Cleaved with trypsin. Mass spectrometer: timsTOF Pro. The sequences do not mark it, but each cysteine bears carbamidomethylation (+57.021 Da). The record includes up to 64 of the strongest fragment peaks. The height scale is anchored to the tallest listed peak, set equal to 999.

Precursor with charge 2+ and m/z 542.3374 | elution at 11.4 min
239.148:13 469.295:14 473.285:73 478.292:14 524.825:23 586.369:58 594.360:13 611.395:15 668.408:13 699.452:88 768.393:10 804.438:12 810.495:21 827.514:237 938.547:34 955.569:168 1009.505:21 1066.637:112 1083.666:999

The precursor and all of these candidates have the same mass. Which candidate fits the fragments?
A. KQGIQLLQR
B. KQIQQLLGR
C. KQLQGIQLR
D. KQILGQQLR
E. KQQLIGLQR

Candidate E.

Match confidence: near certain
Peak identities:
mz,ion
1083.67,prec+
827.51,y7+
955.57,y8+
699.45,y6+
473.29,y4+
586.37,y5+
938.55,y8-NH3+
810.50,y7-NH3+
611.40,b5+
478.29,y8++
594.36,b5-NH3+
239.15,b2-H2O+
668.41,b6+